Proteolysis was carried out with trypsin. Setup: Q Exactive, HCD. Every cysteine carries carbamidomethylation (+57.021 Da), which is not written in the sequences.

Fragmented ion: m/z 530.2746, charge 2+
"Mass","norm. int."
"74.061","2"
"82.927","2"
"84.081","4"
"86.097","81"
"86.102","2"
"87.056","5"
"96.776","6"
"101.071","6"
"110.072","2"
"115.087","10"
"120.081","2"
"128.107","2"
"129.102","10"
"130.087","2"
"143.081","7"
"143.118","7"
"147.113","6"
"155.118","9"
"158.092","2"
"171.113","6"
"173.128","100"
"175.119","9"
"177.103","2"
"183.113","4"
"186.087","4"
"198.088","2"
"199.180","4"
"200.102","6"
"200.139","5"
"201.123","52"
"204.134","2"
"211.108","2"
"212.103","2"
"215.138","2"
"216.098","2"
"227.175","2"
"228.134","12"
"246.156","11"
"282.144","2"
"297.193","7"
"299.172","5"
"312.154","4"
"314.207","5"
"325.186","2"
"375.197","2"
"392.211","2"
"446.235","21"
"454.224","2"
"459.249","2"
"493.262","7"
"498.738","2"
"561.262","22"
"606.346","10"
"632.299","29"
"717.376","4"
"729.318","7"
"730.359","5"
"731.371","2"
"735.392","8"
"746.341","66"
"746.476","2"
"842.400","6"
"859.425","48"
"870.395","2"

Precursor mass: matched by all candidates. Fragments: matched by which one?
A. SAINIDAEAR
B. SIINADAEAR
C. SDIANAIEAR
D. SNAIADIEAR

Choose B, SIINADAEAR. The matched b and y ions number 5 for A, 10 for B, 3 for C and 3 for D.

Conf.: firm
Peak labels: y1 +R = 175.119; y2 +A = 246.156; y3 +E = 375.197; y4 +A = 446.235; y5 +D = 561.262; y6 +A = 632.299; y7 +N = 746.341; y8 +I = 859.425; b2 +SI = 201.123; b3 +I = 314.207; y1-17 = 158.092; y7-17 = 729.318; y8-17 = 842.400; b2-18 = 183.113; a2 = 173.128; internal NA = 186.087; internal II-28 = 199.180; internal IN-28 = 200.139; internal II = 227.175; internal IN = 228.134; internal INA = 299.172; immonium L/I = 86.097; immonium N = 87.056